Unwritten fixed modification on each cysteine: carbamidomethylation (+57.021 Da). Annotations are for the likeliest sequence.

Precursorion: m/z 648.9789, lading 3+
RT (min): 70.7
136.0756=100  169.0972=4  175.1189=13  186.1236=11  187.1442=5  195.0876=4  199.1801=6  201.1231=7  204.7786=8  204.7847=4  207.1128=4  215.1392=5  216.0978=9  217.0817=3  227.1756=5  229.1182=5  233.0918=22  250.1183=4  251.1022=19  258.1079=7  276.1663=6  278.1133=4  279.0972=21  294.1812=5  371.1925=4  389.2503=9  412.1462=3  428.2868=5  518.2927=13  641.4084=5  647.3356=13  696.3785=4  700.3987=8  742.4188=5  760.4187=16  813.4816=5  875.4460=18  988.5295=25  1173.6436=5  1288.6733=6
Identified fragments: 175.1189 -> y1, 276.1663 -> y2, 389.2503 -> y3, 518.2927 -> y4, 647.3356 -> y5, 760.4187 -> y6, 875.4460 -> y7, 988.5295 -> y8, 1173.6436 -> y10, 1288.6733 -> y11, 279.0972 -> b2, 186.1236 -> y3-H2O++, 251.1022 -> a2, 187.1442 -> internal-LT-CO, 201.1231 -> internal-LD-CO, 215.1392 -> internal-LT, 216.0978 -> internal-TN, 217.0817 -> internal-DT, 229.1182 -> internal-LD, 250.1183 -> internal-NY-CO, 278.1133 -> internal-NY, 136.0756 -> imm(Y)
What it could be:
* YDTNYDGKLDLEELTR (99%)
Precursor mass error: +1.9 ppm
Explained intensity: 75%
Backbone bonds with an ion: 11 of 15
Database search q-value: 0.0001
Observed mass: 1943.915 Da

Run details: Protease for the digest: trypsin. Tandem mass spectra were obtained on Q Exactive.